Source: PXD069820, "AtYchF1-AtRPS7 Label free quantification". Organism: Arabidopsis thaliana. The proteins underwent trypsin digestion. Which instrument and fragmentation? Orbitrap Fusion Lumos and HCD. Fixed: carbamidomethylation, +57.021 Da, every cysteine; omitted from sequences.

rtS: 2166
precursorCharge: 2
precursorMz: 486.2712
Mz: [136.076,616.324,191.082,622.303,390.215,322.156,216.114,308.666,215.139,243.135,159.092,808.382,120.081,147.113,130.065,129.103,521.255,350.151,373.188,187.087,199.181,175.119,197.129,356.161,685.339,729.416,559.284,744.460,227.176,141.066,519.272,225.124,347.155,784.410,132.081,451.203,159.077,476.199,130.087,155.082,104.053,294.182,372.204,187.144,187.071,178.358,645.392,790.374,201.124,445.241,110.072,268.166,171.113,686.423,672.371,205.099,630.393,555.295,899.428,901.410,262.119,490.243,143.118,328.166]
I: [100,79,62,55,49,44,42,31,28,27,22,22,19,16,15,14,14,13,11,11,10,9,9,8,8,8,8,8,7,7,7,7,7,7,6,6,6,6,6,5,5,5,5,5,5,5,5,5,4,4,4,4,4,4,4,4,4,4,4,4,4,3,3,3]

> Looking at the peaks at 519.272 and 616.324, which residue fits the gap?
That is a gap of 97.052, so it matches proline (P) (residue mass 97.053).

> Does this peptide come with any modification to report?
No, none to report.

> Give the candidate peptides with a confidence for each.
1. ELIPCIAR - strong

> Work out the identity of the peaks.
175.119: y1; 215.139: a2; 225.124: b2-18; 243.135: b2; 308.666: y5^2; 519.272: y4; 616.324: y5; 729.416: y6
Probable second peptide in the scan: KPTVIFVLGGPGSGK (3+, m/z 486.29): 147.113: y1; 445.241: y5; 559.284: y7; 672.371: y8; 686.423: b6